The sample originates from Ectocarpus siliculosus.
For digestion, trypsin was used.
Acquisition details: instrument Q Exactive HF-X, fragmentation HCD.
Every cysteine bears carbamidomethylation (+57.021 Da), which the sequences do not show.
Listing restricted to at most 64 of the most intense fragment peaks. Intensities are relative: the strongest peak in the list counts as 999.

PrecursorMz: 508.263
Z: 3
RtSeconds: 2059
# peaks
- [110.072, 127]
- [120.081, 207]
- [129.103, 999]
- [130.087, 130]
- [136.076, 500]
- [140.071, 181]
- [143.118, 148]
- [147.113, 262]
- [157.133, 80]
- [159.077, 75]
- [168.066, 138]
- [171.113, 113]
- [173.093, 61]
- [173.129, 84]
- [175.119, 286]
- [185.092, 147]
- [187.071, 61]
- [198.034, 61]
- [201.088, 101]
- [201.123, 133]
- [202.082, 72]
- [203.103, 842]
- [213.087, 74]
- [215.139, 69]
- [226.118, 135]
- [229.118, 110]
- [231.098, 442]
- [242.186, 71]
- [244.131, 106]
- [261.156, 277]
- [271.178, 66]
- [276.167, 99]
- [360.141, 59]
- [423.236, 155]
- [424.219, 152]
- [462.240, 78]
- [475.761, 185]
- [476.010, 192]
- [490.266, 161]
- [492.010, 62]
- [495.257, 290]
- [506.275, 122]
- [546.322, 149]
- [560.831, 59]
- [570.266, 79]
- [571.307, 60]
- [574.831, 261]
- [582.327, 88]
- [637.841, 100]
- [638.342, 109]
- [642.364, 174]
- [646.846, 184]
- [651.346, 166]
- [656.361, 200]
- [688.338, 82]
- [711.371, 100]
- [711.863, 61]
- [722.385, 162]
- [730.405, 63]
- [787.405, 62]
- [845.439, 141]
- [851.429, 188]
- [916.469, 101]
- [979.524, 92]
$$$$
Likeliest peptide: TEEALKEAGVAYNK
Confidence: high
Mods: none
Formula: C66H107N17O24
Bonds covered: 11 of 13
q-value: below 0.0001
Species: Ectocarpus siliculosus
Peak annotations: 129.103 -> y1-H2O+ | 130.087 -> y1-NH3+ | 136.076 -> immonium Y | 143.118 -> int VA-CO | 147.113 -> y1+ | 171.113 -> int VA | 173.093 -> int EA-CO | 201.088 -> int EA | 203.103 -> a2+ | 213.087 -> b2-H2O+ | 231.098 -> b2+ | 242.186 -> int LK | 244.131 -> y2-NH3+ | 261.156 -> y2+ | 360.141 -> b3+ | 424.219 -> y3+ | 490.266 -> y9++ | 495.257 -> y4+ | 582.327 -> y11++ | 637.841 -> y12-H2O++ | 638.342 -> y12-H2O++ M+1 | 646.846 -> y12++ | 651.346 -> y6+ | 711.371 -> y13++ | 722.385 -> y7+ | 851.429 -> y8+ | 979.524 -> y9+